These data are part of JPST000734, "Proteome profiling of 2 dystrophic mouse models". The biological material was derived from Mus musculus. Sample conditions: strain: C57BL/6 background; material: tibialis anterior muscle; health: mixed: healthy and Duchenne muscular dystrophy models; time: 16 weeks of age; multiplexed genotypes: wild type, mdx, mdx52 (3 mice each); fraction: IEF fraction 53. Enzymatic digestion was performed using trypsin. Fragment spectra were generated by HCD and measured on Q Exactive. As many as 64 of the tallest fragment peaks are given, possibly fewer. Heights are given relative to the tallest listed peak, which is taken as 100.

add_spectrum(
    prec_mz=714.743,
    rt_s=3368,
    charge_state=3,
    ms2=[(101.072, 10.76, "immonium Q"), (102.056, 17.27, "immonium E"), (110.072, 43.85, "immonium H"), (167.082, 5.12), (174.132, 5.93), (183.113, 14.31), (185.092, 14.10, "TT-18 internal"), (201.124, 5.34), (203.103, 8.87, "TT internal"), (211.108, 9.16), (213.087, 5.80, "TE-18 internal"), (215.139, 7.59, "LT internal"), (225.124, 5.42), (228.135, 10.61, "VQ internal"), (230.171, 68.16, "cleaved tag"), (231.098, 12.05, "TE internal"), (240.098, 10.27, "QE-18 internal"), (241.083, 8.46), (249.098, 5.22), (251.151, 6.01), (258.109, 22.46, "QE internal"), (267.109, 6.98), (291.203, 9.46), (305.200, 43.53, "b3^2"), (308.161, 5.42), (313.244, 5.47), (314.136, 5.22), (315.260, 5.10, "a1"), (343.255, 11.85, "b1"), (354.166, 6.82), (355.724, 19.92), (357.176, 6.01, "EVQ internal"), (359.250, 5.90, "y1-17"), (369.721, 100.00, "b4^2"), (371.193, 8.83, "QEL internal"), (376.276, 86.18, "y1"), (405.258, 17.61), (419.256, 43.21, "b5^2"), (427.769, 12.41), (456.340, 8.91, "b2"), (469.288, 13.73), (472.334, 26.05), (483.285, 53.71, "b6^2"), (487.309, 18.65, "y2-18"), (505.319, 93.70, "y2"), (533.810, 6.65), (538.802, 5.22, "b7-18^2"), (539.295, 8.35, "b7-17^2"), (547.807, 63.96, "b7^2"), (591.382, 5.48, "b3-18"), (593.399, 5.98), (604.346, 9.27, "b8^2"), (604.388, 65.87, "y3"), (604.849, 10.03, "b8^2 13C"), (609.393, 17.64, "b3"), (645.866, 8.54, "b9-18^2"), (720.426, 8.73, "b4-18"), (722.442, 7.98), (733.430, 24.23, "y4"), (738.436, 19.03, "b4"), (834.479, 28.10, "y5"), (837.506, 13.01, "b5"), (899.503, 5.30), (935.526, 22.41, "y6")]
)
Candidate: (+229.16)-LLH(+15.99)EVQELTTEVEK(+229.16), 65%